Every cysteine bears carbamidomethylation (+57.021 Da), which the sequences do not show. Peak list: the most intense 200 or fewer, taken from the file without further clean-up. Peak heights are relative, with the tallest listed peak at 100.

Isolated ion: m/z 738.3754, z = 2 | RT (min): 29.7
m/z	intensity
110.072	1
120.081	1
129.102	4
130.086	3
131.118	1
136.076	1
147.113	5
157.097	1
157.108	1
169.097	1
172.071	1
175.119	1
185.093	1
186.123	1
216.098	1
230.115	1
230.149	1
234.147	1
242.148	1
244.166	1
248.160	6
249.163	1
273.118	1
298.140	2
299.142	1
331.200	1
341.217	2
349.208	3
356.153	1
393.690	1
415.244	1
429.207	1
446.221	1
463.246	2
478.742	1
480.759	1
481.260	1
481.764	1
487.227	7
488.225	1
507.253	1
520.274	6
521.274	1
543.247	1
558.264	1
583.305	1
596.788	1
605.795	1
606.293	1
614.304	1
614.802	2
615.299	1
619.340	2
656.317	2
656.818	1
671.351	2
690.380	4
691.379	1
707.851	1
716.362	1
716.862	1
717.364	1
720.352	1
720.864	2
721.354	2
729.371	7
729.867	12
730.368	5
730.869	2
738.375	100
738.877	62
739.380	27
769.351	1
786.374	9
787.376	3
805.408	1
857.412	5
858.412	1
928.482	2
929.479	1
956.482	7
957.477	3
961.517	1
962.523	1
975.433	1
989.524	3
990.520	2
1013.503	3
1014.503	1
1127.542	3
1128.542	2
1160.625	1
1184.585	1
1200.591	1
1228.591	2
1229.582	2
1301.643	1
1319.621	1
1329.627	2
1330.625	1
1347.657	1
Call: RNTDALDAVGNTTK (confidence 0.99)
Modifications: none | Mass error: -0.9 ppm | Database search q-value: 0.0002 | Protein: K(+)-insensitive pyrophosphate-energized proton pump (hppA, A0ABX6EN50) | Observed mass: 1474.736 Da | Residues the ladder does not order: R1-D4
Peak annotations:
  129.102 y_1-H2O
  130.086 y_1-NH3
  147.113 y_1
  157.097 VG internal
  172.071 GN internal
  216.098 NT internal
  230.149 y_2-H2O
  248.160 y_2
  249.163 y_2 M+1
  273.118 GNT internal
  331.200 y_3-H2O
  349.208 y_3
  393.690 b_7^2+
  429.207 b_8^2+
  446.221 y_4-NH3
  463.246 y_4
  478.742 b_9^2+
  487.227 b_4
  507.253 b_10^2+
  520.274 y_5
  521.274 y_5 M+1
  558.264 b_5
  605.795 b_12-H2O^2+
  606.293 b_12-H2O^2+ M+1
  614.802 b_12^2+
  615.299 b_12^2+ M+1
  619.340 y_6
  656.317 b_13-H2O^2+
  656.818 b_13-H2O^2+ M+1
  671.351 b_6
  690.380 y_7
  691.379 y_7 M+1
  729.371 prec-H2O^2+
  729.867 prec-NH3^2+
  730.368 prec-NH3^2+ M+1
  730.869 prec-NH3^2+ M+2
  738.375 prec^2+
  738.877 prec^2+ M+1
  739.380 prec^2+ M+2
  769.351 b_7-NH3
  786.374 b_7
  787.376 b_7 M+1
  805.408 y_8
  857.412 b_8
  858.412 b_8 M+1
  928.482 a_9
  929.479 a_9 M+1
  956.482 b_9
  957.477 b_9 M+1
  989.524 y_10
  990.520 y_10 M+1
  1013.503 b_10
  1014.503 b_10 M+1
  1127.542 b_11
  1128.542 b_11 M+1
  1200.591 a_12
  1228.591 b_12
  1301.643 y_13-H2O
  1329.627 b_13
  1330.625 b_13 M+1

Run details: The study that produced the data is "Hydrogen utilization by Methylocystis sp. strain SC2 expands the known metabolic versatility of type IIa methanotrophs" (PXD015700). The sample was sourced from Methylocystis hydrogenophila. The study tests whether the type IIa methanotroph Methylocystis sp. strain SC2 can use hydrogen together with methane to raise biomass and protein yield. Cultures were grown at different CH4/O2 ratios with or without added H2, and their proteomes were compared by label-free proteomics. The sample: strain: SC2; material: cells. Proteolysis: trypsin. What were the spectra measured on? Q Exactive.